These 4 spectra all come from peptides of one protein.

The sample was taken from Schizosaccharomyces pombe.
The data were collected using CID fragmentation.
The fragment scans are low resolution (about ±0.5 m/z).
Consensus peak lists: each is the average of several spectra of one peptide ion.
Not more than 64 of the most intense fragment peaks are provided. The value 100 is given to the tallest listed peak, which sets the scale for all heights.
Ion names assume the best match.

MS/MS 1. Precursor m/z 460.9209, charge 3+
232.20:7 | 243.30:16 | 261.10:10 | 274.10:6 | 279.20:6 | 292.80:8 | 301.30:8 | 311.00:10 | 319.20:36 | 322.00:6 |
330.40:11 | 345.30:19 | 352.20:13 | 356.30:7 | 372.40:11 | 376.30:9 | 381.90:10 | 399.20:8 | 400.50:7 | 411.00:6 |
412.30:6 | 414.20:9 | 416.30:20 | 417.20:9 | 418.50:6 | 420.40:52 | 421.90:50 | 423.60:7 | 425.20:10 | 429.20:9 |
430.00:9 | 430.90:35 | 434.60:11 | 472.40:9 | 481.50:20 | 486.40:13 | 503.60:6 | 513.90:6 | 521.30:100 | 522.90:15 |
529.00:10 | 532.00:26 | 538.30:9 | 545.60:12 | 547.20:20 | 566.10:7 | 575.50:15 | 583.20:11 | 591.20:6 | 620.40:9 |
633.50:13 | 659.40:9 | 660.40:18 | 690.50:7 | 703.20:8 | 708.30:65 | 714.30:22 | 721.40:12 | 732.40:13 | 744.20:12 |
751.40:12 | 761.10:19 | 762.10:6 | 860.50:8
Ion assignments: y2 +GR at 232.20, y3 +S at 319.20, y4 +T at 420.40, y5 +T at 521.30, y6 +V at 620.40, y6^2 at 311.00, y7 +T at 721.40, b5^2 at 274.10, b6 +I at 660.40, b8 +TV at 860.50, b8^2 at 430.90, b9^2 +T at 481.50, b10^2 +T at 532.00, b11^2 +S at 575.50, b7-H2O^2 at 372.40, b8-H2O^2 at 421.90, b9-H2O^2 at 472.40
Proposed peptides: {"KPSSFITVTTSGR": "confident"}

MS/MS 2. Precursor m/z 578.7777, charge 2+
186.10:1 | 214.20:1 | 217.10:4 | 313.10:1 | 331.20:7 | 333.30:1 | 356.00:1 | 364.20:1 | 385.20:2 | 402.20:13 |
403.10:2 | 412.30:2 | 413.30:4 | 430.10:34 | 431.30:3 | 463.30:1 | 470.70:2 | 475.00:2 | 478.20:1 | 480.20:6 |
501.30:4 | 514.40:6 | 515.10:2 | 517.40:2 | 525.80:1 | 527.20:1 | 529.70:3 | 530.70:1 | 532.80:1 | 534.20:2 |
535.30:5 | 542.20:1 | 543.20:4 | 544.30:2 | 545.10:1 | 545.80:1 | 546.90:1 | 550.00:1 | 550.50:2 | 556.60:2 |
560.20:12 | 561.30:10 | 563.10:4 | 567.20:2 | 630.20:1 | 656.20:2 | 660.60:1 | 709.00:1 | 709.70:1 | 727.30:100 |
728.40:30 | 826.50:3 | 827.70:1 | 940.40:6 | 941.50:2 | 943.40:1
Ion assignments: y5 at 501.30, y7 +PE at 727.30, y8 +V at 826.50, y9 +N at 940.40, y10^2 +E at 535.30, b2 +SE at 217.10, b3 +N at 331.20, b4 +V at 430.10, b4-H2O at 412.30, b4-NH3 at 413.30, a4 at 402.20, b4 M+1 at 431.30, y7 M+1 at 728.40, y9 M+1 at 941.50
Proposed peptides: {"SENVPEPAGEK": "confident"}

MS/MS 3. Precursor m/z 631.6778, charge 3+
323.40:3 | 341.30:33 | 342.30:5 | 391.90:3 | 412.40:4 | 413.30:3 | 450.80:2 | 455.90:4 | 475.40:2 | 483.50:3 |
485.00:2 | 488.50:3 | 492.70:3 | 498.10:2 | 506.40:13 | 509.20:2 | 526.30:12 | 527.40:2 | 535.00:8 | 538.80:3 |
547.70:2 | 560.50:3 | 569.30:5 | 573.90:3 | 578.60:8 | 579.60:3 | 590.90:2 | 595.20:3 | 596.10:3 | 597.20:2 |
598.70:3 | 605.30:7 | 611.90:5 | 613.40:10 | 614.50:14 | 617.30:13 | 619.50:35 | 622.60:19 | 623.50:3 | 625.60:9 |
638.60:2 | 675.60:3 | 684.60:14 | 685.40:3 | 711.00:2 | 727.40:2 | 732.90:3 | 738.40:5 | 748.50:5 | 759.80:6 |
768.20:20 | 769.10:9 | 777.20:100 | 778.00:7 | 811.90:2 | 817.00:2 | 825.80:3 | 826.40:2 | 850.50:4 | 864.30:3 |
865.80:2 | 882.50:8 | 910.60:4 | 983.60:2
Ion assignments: y3 +PPK at 341.30, y4 +A at 412.40, y5 +N at 526.30, y7 +LV at 738.40, y9 +GS at 882.50, y10 +T at 983.60, b9 at 910.60, b9^2 at 455.90, b10^2 +T at 506.40, b14^2 at 684.60, b16^2 +NA at 777.20, y13-H2O^2 at 619.50, b16-H2O^2 at 768.20, y5 M+1 at 527.40
Proposed peptides: {"RPPSTVGSQTGSLVNAPPK": "confident"}

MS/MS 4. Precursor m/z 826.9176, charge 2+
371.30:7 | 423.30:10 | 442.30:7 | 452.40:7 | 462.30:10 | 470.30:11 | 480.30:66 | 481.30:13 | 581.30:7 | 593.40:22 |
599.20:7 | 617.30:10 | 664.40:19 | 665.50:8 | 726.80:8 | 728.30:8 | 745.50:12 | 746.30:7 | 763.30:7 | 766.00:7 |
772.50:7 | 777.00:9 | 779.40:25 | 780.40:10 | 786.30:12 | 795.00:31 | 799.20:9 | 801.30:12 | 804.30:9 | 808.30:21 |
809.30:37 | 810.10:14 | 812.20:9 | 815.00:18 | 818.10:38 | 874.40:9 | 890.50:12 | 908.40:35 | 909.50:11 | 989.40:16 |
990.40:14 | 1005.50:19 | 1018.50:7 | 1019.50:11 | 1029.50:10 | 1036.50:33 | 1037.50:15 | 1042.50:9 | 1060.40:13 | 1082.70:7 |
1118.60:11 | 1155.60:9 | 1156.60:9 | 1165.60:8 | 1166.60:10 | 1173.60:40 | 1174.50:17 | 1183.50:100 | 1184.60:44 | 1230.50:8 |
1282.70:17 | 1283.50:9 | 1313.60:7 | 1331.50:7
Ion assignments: y3 +TFR at 423.30, y4 +G at 480.30, y5 +I at 593.40, y6 +A at 664.40, y7 +D at 779.40, y8 +E at 908.40, y9 +Q at 1036.50, y10 +F at 1183.50, y11 +V at 1282.70, b4 at 371.30, b5 +V at 470.30, b6 +F at 617.30, b7 +Q at 745.50, b8 +E at 874.40, b9 +D at 989.40, b10 +A at 1060.40, b11 +I at 1173.60, b12 +G at 1230.50, b13 +T at 1331.50, y4-H2O at 462.30, y9-H2O at 1018.50, y9-NH3 at 1019.50, y10-H2O at 1165.60, b5-H2O at 452.40, b6-H2O at 599.20, b7-NH3 at 728.30, b10-H2O at 1042.50, b11-H2O at 1155.60, b11-NH3 at 1156.60, b13-H2O at 1313.60, a5 at 442.30, precursor-H2O^2 at 818.10, y4 M+1 at 481.30, y6 M+1 at 665.50, y7 M+1 at 780.40, y8 M+1 at 909.50, y9 M+1 at 1037.50, b11 M+1 at 1174.50, y10 M+1 at 1184.60, y11 M+1 at 1283.50
Proposed peptides: {"LGEAVFQEDAIGTFR": "confident"}

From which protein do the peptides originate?
Uncharacterized protein C962.01 (SPCC962.01, O14065).

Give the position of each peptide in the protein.
RPPSTVGSQTGSLVNAPPK (52-70), SENVPEPAGEK (120-130), KPSSFITVTTSGR (506-518), LGEAVFQEDAIGTFR (1399-1413).

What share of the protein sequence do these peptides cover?
4%, that is 58 of 1429 residues.